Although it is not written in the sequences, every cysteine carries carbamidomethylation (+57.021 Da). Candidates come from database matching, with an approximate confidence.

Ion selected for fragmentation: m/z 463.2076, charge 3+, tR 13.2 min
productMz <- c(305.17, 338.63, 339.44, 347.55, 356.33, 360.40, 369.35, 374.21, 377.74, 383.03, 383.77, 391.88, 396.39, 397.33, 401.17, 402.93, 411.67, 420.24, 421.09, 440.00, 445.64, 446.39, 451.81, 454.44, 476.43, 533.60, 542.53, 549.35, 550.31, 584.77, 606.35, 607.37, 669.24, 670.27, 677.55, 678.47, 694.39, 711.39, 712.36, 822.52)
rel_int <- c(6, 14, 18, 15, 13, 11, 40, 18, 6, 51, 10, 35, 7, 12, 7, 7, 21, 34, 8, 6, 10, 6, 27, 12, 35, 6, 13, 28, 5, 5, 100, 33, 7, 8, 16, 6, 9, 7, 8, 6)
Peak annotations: y3 +TGK (305.17), y4 +D (420.24), y5 +E (549.35), y6 +G (606.35), y7 +A (677.55), y7^2+ (339.44), y8^2+ +N (396.39), y9^2+ +S (440.00), b7 (711.39), b7^2+ (356.33), b8^2+ +A (391.88), b11^2+ +GED (542.53), b8-H2O^2+ (383.03), y4 isotope (421.09), y5 isotope (550.31), y6 isotope (607.37), y7 isotope (678.47)
Top hit: IGHSDSNAGEDTGK
Match probability: 99%
Modifications: none
Molecular formula: C54H86N18O25
Theoretical neutral mass: 1386.6012 Da
Precursor error: -0.1 ppm
Matched intensity: 56%
Cleavages seen: 7 of 13
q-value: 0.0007
Peptide ends: one end was not made by the enzyme
Order not fixed by the main ion series: I1-D5, T12-K14

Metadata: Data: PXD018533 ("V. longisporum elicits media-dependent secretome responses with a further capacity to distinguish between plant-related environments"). Species sampled: Verticillium longisporum. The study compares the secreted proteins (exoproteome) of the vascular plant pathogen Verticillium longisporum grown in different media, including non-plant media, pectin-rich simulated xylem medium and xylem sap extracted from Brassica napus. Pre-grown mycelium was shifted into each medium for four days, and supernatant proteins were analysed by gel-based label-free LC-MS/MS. Conditions of this sample: strain: Vl43; material: culture supernatant (exoproteome); medium: simulated xylem medium; time: 4 days in test medium after 4 days pre-culture. Digested with trypsin. For these measurements the instrument was LTQ Orbitrap Velos and fragmentation was done by CID. Fragment tolerance: 0.5 m/z.